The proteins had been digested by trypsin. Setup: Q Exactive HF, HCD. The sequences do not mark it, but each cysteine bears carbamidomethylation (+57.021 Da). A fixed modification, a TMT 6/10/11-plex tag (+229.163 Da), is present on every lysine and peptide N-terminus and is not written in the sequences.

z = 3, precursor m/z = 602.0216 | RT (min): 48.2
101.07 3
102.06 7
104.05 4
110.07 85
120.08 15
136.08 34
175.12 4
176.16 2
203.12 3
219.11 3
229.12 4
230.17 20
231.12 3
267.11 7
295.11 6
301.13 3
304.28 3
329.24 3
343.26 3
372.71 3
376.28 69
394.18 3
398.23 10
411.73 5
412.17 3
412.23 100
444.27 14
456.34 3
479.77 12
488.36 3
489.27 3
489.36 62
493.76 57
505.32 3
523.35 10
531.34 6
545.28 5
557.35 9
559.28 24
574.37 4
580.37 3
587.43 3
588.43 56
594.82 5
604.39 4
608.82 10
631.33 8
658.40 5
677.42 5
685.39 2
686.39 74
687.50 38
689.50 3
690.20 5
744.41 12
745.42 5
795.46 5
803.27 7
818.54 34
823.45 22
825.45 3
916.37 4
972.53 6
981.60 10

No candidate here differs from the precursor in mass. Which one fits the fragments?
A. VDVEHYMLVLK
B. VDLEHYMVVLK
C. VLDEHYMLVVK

Candidate B. Matched b and y fragment ions: 6 for A, 15 for B and 11 for C.

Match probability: 0.99
Fragment matches: 376.28 = y1, 489.36 = y2, 588.43 = y3, 687.50 = y4, 818.54 = y5, 981.60 = y6, 329.24 = b1, 444.27 = b2, 557.35 = b3, 686.39 = b4, 823.45 = b5, 412.23 = b5++, 493.76 = b6++, 559.28 = b7++, 608.82 = b8++, 658.40 = a4, 795.46 = a5, 203.12 = int MV-CO, 229.12 = int DL, 231.12 = int MV, 267.11 = int YM-CO, 295.11 = int YM, 301.13 = int HY, 394.18 = int YMV, 102.06 = immonium E, 104.05 = immonium M, 110.07 = immonium H, 136.08 = immonium Y, 230.17 = cleaved tag